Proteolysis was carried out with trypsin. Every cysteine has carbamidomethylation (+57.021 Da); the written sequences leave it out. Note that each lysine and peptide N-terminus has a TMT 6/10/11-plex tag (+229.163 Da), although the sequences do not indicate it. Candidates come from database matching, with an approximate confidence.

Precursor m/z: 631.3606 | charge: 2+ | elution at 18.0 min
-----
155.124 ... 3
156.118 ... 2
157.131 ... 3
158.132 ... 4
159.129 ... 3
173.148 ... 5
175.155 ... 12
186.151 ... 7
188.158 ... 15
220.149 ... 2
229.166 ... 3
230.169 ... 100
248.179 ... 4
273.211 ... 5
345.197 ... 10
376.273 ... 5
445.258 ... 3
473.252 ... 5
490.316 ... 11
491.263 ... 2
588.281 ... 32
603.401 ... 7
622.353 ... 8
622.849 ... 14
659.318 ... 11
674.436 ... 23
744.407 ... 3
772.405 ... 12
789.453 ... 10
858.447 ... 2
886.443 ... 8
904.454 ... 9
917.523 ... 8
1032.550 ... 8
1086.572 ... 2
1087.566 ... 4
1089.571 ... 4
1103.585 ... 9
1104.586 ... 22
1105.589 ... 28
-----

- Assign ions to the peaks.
  y(1) +K at 376.273 | y(2) +N at 490.316 | y(3) +L at 603.401 | y(4) +A at 674.436 | y(6) +QD at 917.523 | b(1) +D at 345.197 | b(2) +Q at 473.252 | b(3) +D at 588.281 | b(4) +A at 659.318 | b(5) +L at 772.405 | b(6) +N at 886.443 | a(2) at 445.258 | a(5) at 744.407 | a(6) at 858.447 | parent-H2O++ at 622.353 | parent-NH3++ at 622.849 | whole tag at 230.169

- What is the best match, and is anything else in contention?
  DQDALNK
Confidence: confident

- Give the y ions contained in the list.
  y1, y2, y3, y4 and y6.

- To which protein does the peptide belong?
  Calcium-transporting ATPase (HaLaN_13142, A0A699ZBV2, Haematococcus lacustris), residues 39 to 45.

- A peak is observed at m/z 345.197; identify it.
  At m/z 345.197: b(1), corresponding to the first residue (D), charge 1+.

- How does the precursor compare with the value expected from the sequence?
  The calculated value is m/z 631.3613, and the resulting error is -1.0 ppm.